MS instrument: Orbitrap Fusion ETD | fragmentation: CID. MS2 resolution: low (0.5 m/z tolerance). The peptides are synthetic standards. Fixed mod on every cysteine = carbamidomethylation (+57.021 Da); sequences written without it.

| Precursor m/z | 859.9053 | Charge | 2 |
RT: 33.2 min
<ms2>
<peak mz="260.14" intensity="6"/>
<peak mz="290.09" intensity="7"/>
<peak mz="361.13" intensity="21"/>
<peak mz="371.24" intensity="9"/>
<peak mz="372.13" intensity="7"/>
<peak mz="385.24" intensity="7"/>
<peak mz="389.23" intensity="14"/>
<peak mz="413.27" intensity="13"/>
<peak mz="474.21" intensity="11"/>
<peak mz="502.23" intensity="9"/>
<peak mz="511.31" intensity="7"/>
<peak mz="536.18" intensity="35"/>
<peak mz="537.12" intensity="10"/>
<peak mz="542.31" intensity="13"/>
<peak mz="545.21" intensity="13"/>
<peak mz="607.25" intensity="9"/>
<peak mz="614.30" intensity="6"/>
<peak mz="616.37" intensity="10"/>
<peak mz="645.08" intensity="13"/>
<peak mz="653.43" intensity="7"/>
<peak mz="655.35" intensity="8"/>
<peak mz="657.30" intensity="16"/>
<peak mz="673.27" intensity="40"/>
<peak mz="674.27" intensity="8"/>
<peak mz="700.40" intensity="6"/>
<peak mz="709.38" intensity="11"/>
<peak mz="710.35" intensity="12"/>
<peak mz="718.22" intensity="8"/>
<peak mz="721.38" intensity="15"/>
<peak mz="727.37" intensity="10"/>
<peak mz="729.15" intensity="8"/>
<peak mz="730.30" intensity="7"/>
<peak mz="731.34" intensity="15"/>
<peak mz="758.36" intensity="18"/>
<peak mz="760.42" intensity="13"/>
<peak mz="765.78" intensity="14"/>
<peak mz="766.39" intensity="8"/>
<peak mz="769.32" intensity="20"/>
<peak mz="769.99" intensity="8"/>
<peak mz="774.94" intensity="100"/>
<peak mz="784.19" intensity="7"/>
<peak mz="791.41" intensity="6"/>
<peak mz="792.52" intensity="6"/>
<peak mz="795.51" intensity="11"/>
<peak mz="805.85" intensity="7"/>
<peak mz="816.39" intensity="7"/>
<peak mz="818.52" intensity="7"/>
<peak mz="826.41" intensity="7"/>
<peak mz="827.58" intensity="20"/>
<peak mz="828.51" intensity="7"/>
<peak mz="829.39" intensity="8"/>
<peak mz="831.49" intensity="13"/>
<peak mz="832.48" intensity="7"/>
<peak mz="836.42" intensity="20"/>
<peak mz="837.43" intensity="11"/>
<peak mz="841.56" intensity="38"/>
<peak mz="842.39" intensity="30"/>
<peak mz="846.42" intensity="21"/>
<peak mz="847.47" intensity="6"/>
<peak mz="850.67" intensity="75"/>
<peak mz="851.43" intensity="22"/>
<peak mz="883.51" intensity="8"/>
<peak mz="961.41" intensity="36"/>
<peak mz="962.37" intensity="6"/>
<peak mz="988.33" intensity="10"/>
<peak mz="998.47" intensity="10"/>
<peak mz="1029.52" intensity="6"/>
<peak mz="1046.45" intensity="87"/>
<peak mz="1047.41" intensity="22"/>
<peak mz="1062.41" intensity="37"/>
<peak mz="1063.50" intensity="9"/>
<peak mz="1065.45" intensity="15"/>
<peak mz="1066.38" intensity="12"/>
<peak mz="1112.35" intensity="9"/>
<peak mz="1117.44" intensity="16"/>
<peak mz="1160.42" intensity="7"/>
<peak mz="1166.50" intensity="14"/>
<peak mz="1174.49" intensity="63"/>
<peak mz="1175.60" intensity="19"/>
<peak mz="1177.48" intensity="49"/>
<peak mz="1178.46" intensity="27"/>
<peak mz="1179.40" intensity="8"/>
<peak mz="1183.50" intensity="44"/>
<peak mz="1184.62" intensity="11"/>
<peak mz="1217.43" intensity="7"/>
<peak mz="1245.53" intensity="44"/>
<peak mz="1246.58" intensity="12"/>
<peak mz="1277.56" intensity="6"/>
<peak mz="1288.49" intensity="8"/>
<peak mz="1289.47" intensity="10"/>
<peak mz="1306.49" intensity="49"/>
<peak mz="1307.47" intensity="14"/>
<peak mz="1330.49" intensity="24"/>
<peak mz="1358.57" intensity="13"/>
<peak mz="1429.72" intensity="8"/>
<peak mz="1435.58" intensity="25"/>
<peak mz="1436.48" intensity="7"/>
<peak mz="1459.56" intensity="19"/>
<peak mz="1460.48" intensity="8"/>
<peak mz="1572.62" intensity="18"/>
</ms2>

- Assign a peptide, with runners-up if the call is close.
  1. CEALAGAPLDNAPKEY (99%)

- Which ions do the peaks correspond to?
  290.09  b2
361.13  b3
474.21  b4
536.18  y4
537.12  y4 iso1
545.21  b5
607.25  y5
614.30  y12-H2O^2+
673.27  b7
674.27  b7 iso1
721.38  y6
769.32  b15^2+
836.42  y7
837.43  y7 iso1
850.67  p-H2O^2+
883.51  b9
998.47  b10
1029.52  y9-NH3
1046.45  y9
1047.41  y9 iso1
1112.35  b11
1117.44  y10
1166.50  b12-NH3
1174.49  y11
1175.60  y11 iso1
1183.50  b12
1184.62  b12 iso1
1245.53  y12
1246.58  y12 iso1
1358.57  y13
1429.72  y14

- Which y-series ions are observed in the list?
  y4, y5, y6, y7, y9, y10, y11, y12, y13 and y14.

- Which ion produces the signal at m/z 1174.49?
  The signal at m/z 1174.49 is annotated y11: the last 11 residues (GAPLDNAPKEY), charge 1+.

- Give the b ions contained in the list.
  b2, b3, b4, b5, b7, b9, b10, b11, b12 and b15.